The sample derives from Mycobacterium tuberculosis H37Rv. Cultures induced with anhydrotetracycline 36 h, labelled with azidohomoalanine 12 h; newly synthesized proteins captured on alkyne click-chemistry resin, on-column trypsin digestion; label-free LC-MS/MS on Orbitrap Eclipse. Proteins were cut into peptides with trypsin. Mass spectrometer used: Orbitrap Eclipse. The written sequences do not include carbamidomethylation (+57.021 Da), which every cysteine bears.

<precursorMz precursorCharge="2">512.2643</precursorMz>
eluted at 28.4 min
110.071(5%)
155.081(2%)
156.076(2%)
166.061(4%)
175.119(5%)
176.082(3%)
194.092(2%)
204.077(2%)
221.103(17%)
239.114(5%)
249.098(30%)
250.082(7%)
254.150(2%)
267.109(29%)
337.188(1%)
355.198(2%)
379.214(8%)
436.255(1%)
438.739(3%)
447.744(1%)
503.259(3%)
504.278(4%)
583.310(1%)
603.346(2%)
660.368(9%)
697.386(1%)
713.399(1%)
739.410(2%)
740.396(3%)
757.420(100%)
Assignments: 175.119: y1, 504.278: y4, 603.346: y5, 660.368: y6, 757.420: y7, 379.214: y7++, 447.744: y8++, 267.109: b2, 739.410: y7-H2O, 740.396: y7-NH3, 438.739: y8-H2O++, 249.098: b2-H2O, 239.114: a2, 503.259: prec-H2O++, 155.081: internal-PG, 254.150: internal-PGV, 355.198: internal-PGVT, 583.310: internal-PGVTVE, 110.071: H immonium
Top hit: EHPGVTVER
Confidence: 0.99
Mods: none
Formula: C43H70N14O15
Theoretical neutral mass: 1022.5145 Da
Error: -0.4 ppm
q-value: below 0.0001
From protein: Probable acyl-CoA dehydrogenase FadE23 (fadE23, P95186)
Residues: 197-205
Residues the ladder does not order: T6-E8